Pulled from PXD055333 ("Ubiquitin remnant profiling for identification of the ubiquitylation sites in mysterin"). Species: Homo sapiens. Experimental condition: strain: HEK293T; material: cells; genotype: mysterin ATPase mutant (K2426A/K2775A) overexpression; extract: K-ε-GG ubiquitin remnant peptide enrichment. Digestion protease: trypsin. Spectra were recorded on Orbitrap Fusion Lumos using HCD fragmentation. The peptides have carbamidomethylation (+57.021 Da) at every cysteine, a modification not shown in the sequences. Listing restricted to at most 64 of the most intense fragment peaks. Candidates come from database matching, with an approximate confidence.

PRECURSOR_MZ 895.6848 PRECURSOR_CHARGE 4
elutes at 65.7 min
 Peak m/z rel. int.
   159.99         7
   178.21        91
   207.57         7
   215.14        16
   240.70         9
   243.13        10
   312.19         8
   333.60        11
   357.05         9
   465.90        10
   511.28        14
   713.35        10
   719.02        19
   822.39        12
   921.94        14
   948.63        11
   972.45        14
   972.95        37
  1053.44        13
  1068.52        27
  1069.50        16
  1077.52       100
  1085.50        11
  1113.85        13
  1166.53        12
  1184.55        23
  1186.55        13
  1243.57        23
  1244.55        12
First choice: ELPGAK(+114.04)ANDDSTIPLTGAAGETLGTSEGTSAGSHPR (0.60)
Neutral mass: 3578.710 Da
Peak labels:
1077.52 → y23++
1068.52 → y23-H2O++
1243.57 → y13+
215.14 → a2+
921.94 → y20++
972.45 → y21++
1186.55 → y12+
822.39 → y17++
1085.50 → y11+
243.13 → b2+
312.19 → a3+